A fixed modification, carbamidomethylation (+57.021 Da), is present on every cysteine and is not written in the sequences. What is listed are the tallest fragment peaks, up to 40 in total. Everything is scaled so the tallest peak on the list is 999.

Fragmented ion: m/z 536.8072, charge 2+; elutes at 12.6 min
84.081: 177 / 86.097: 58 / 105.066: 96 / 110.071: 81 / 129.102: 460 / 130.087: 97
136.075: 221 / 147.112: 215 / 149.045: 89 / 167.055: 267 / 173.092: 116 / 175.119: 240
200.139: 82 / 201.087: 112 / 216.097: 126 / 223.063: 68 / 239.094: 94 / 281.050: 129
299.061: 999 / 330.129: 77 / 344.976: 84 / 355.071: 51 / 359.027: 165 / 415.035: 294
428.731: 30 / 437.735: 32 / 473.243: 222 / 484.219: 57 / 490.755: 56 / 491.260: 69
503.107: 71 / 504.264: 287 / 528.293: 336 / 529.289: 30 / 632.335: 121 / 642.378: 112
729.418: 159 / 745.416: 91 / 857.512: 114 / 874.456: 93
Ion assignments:
y1-H2O 129.102
precursor-NH3++ 528.293
y1 147.112
immonium K-NH3 84.081
y7 729.418
b2 216.097
y8 857.512
y6 642.378
y1-NH3 130.087
What it could be:
1. SQKSPAEVVK (90%)
Modified residues: none; Formula: C46H81N13O16; Mass error: +6.9 ppm; Matched intensity: 29%; Bond coverage: 4 of 9; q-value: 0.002; Precursor neutral mass: 1071.600 Da; Order not fixed by the main ion series: S1-Q2, P5-V9

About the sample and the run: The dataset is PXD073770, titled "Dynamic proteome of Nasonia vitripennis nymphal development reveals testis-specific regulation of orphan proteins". Sample from Nasonia vitripennis. Enzyme: trypsin. MS/MS acquired on Q Exactive HF.